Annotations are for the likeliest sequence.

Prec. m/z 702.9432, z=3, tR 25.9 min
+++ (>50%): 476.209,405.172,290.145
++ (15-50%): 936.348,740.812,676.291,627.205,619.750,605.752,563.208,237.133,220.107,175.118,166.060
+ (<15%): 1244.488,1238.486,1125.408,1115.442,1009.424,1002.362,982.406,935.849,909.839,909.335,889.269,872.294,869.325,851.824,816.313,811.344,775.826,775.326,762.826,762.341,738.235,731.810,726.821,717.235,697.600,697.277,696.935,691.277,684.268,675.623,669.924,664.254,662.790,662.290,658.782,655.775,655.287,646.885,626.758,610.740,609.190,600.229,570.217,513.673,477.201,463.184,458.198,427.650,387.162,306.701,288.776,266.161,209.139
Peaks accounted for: 175.12: y1+, 290.15: y2+, 405.17: y3+, 476.21: y4+, 627.21: y5+, 869.33: y7+, 982.41: y8+, 935.85: y15++, 669.92: y16+++, 237.13: b2+, 655.29: b5+, 816.31: b6+, 1125.41: b9+, 563.21: b9++, 1238.49: b10+, 619.75: b10++, 676.29: b11++, 740.81: b12++, 851.82: b14++, 909.34: b15++, 387.16: y3-H2O+, 458.20: y4-H2O+, 609.19: y5-H2O+, 738.24: y6-H2O+, 610.74: b10-H2O++, 731.81: b12-H2O++, 209.14: a2+, 696.94: precursor-H2O+++, 697.28: precursor-NH3+++, 266.16: internal HK, 909.84: b15++ M+1, 936.35: y15++ M+1
First choice: VHKEC[Carboxymethyl]C[Carboxymethyl]HGDLLEC[Trioxidation]ADDR
Match confidence: 0.90
Other candidates: none in contention
Molecular formula: C81H127N25O35S3
Calculated mass: 2105.8089 Da
Precursor error: -0.5 ppm
Bonds covered: 12 of 16
Protein: Albumin (ALB, P02769)
Protein positions: 264-280
Organism: Bos taurus
Neutral mass: 2105.808 Da
Order taken from the database: K3-C5, H7-D9

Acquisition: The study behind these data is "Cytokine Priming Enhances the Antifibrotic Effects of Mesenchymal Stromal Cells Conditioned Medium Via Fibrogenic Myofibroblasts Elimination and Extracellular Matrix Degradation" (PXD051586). Organism: Homo sapiens. Experimental condition: strain: adipose-derived mesenchymal stromal cells; material: conditioned medium; treatment: none (resting); extract: proteins retained on 3 kDa filter. The proteins had been digested by trypsin. Spectra from Orbitrap Fusion.